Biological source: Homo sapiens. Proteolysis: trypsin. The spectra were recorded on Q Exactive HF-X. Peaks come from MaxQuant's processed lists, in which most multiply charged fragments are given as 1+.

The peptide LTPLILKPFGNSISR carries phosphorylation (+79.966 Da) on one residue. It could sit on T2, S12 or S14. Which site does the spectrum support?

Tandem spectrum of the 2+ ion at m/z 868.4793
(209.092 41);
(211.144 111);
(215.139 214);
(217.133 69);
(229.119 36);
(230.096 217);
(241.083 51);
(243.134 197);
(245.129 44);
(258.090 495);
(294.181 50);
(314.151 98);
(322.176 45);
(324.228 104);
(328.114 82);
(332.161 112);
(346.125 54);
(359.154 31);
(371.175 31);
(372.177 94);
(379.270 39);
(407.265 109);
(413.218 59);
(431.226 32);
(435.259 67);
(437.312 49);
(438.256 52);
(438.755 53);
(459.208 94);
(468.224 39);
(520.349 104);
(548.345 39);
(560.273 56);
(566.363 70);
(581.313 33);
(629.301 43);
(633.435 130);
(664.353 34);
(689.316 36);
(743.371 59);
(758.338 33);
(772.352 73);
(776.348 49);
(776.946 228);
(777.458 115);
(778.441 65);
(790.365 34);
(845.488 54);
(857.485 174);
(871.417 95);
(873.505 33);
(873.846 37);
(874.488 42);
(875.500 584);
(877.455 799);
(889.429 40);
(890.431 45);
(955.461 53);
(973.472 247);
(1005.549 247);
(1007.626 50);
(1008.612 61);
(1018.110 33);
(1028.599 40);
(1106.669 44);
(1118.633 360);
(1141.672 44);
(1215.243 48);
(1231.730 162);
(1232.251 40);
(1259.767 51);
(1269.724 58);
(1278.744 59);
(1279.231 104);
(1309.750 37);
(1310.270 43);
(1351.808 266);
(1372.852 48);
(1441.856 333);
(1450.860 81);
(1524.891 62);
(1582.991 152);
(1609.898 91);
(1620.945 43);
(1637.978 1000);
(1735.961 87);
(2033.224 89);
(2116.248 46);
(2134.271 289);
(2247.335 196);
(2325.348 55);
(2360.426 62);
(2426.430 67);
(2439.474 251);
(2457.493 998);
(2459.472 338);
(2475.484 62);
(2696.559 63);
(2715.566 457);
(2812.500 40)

ion(s): y8 at 877.455, y10 at 1118.633 and y13 at 1441.856 | fits: T2 | does not fit: S12. T2, not S14, is consistent with y8 at 877.455, y10 at 1118.633 and y13 at 1441.856. Result: site T2, LT(+79.97)PLILKPFGNSISR.

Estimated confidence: confident, 99%
Explained peaks:
* 294.18 = b3-98
* 407.27 = b4-98
* 520.35 = b5-98
* 633.44 = b6-98
* 877.46 = y8
* 1005.55 = y9
* 1118.63 = y10
* 1231.73 = y11
* 1441.86 = y13
* 1524.89 = y14-98
* 1735.96 = precursor